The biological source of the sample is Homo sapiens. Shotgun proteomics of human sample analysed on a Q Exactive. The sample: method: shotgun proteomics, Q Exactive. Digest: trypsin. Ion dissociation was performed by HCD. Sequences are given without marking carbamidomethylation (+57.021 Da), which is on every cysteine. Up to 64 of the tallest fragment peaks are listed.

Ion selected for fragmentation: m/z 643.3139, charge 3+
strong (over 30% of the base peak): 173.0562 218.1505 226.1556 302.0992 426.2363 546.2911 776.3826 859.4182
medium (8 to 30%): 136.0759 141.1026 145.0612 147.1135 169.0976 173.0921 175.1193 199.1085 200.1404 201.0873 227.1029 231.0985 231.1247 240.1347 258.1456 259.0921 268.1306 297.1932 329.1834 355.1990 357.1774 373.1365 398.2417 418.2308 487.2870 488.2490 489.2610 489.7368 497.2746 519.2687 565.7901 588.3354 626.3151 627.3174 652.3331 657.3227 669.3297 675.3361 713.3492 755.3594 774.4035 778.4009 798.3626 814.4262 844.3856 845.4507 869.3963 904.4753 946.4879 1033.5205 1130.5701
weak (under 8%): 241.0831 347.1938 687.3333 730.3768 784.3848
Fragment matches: 147.1135 (y1); 218.1505 (y2); 347.1938 (y3); 418.2308 (y4); 546.2911 (y6); 675.3361 (y7); 776.3826 (y8); 904.4753 (y9); 1033.5205 (y10); 1130.5701 (y11); 565.7901 (y11++); 778.4009 (y15++); 519.2687 (y15+++); 173.0562 (b1); 302.0992 (b2); 373.1365 (b3); 798.3626 (b7); 200.1404 (y2-H2O); 329.1834 (y3-H2O); 657.3227 (y7-H2O); 145.0612 (a1); 141.1026 (int(AP-CO)); 169.0976 (int(AP)); 173.0921 (int(EA-CO)); 199.1085 (int(EP-CO)); 201.0873 (int(EA)); 226.1556 (int(PK)); 227.1029 (int(EP)); 231.0985 (int(TE)); 240.1347 (int(EK-H2O)); 258.1456 (int(EK)); 297.1932 (int(APK)); 355.1990 (int(PEK)); 426.2363 (int(EAPK)); 652.3331 (int(PKAEPE))
ID: (carb)-EEAPKAEPEKTEGAAEAK
Confidence: 99%
Close rivals: none
Modifications: carbamylation on the N-terminus
Chemical formula: C80H130N22O33
Calculated monoisotopic mass: 1926.9171 Da
Error: +1.5 ppm
Intensity explained: 71%
Order not fixed by the main ion series: P4-E7, G13-A14